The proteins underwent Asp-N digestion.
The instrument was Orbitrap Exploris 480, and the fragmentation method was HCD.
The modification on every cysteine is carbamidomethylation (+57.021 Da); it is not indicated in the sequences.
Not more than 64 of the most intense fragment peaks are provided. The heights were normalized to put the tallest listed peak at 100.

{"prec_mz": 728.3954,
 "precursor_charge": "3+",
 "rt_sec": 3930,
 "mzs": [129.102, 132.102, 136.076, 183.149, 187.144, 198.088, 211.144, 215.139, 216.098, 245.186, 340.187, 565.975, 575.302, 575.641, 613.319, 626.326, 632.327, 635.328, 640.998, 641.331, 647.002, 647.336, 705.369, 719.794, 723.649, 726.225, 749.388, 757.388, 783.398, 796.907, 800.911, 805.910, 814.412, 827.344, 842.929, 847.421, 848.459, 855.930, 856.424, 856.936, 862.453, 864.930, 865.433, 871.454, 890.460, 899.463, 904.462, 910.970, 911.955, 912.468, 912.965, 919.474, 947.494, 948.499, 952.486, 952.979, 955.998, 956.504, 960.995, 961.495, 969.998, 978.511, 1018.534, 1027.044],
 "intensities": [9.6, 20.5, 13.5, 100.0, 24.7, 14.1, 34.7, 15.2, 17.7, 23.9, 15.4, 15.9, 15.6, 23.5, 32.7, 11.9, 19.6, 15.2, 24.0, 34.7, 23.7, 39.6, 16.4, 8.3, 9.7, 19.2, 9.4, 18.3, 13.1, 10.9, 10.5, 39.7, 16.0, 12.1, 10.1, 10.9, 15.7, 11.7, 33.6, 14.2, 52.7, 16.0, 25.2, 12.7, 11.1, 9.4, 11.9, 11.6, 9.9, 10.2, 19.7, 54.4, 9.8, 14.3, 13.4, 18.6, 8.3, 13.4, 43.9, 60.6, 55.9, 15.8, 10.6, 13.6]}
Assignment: PIENEEDRKKAVSNINTLL (almost certain, 99%)
Modifications: none | Elemental formula: C93H159N27O33 | Monoisotopic mass: 2182.1594 Da | Intensity explained: 47% | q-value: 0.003 | Residues whose order the peaks leave open: P1-I2, N4-D7, R8-V12, S13-N14
Explained peaks: 183.149 is a(2); 961.495 is b(17)-H2O^2+ iso1; 969.998 is b(17)^2+; 919.474 is b(16)^2+; 862.453 is b(15)^2+; 960.995 is b(17)-H2O^2+; 805.910 is b(14)^2+; 211.144 is b(2); 187.144 is internal-TL-CO; 245.186 is y(2); 132.102 is y(1); 216.098 is internal-NT; 705.369 is b(12)^2+; 978.511 is y(17)-NH3^2+; 340.187 is b(3); 215.139 is internal-TL; 198.088 is internal-NT-H2O; 827.344 is b(7); 910.970 is b(16)-NH3^2+; 796.907 is b(14)-H2O^2+